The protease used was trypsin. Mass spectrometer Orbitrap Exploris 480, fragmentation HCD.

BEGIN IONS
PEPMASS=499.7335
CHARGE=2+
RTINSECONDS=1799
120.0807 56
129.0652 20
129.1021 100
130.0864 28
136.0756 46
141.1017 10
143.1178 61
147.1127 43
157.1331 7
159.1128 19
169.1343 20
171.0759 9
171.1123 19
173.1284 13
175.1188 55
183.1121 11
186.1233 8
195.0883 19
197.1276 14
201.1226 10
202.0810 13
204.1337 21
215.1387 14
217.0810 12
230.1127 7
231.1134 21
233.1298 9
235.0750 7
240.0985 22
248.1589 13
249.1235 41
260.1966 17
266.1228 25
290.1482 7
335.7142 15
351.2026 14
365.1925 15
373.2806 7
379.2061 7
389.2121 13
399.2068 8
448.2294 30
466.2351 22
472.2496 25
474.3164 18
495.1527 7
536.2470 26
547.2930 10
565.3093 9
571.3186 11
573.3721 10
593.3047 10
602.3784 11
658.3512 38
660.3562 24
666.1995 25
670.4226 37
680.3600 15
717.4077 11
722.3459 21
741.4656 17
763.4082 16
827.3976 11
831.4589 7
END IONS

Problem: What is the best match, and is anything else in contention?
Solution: EFSVM[+15.9949]VDR
Estimated probability: 99%
Could also be: -

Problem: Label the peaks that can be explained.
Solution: 175.1188 (y1), 290.1482 (y2), 389.2121 (y3), 536.2470 (y4), 722.3459 (y6), 472.2496 (y4-64), 571.3186 (y5-64), 658.3512 (y6-64), 249.1235 (a2), 120.0807 (immonium F)

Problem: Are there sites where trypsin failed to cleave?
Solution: There are none.

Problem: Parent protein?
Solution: Probable alpha-mannosidase At5g13980 (At5g13980, Q8LPJ3), residues 783 to 790 (shared; other genes: 4).

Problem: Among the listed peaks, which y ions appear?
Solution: y1, y2, y3, y4 and y6.

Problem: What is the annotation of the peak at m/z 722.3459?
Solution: For m/z 722.3459, the assignment is y6: the last 6 residues (SVMVDR), charge 1+.